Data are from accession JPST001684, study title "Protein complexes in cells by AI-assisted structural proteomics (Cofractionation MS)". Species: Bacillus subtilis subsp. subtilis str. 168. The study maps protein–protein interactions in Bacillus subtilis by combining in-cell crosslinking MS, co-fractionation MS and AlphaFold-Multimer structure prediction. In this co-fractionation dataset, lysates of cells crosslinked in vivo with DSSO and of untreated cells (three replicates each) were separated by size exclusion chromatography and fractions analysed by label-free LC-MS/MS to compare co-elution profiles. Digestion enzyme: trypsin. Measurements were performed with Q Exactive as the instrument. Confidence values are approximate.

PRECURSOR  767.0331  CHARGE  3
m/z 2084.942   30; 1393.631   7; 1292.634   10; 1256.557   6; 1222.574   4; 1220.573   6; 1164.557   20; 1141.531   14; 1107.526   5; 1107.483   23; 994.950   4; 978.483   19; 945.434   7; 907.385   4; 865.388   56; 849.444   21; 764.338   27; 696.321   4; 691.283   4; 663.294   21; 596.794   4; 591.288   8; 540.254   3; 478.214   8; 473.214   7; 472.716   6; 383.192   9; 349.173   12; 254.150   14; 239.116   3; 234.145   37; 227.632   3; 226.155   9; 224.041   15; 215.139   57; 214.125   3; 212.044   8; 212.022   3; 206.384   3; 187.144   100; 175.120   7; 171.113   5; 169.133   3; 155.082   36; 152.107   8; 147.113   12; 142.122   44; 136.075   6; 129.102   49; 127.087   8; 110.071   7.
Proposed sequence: ITPGVEAHTHDYITTGQEDSK
How sure: 99%
Alternative assignments: none found
Mods: none
Calculated mass: 2298.0764 Da
Error: +0.5 ppm
Intensity explained: 69%
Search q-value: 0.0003
Taxon: Bacillus subtilis
Order taken from the database: I1-T2, P3-T9, G16-Q17
Explained peaks: 110.071 imm(H), 127.087 int PG-CO, 129.102 y1-H2O, 136.075 imm(Y), 147.113 y1, 155.082 int PG, 187.144 a2, 215.139 b2, 234.145 y2, 239.116 int HT, 254.150 int PGV, 349.173 y3, 383.192 int PGVE, 478.214 y4, 591.288 int PGVEAH, 663.294 y6, 764.338 y7, 865.388 y8, 978.483 y9, 1141.531 y10, 1256.557 y11, 1393.631 y12, 2084.942 y19